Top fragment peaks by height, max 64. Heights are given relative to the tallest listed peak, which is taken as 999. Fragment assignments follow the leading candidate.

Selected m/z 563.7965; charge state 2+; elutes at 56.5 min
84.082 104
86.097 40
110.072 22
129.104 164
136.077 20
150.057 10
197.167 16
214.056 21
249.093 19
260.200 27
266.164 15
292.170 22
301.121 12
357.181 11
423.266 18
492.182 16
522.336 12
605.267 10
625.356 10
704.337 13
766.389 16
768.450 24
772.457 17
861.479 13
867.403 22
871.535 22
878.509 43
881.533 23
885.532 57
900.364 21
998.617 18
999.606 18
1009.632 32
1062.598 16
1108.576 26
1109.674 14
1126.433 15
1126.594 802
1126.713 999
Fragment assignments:
- 260.200: y2
- 423.266: y3
- 522.336: y4
- 878.509: y7
- 249.093: b2
- 492.182: b4
- 605.267: b5
- 704.337: b6
- 867.403: b7
- 861.479: y7-NH3
- 1126.594: p
- 84.082: imm(K-NH3)
- 86.097: imm(L/I)
- 136.077: imm(Y)
Proposed peptide: TM[Oxidation]QDIVYKL (prob. 90%)
PTMs: oxidation on M2
Monoisotopic mass: 1125.5740 Da
Precursor error: +3.9 ppm
Share of listed intensity explained: 42%
Backbone bonds with an ion: 5 of 8
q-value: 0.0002
Protein: Polycomb group RING finger protein 3 (PCGF3, Q3KNV8)
Further peaks fit a co-eluting peptide: KILEIFHKV [z=2] - b7 881.533, y7 885.532, y8 998.617, b8 1009.632

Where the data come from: The sample originates from Homo sapiens. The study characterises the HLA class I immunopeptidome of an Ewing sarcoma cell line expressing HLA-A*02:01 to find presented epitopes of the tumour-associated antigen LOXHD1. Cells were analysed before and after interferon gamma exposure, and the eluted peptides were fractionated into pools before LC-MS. Measurement was carried out with no protease digestion. The data come from Orbitrap Fusion.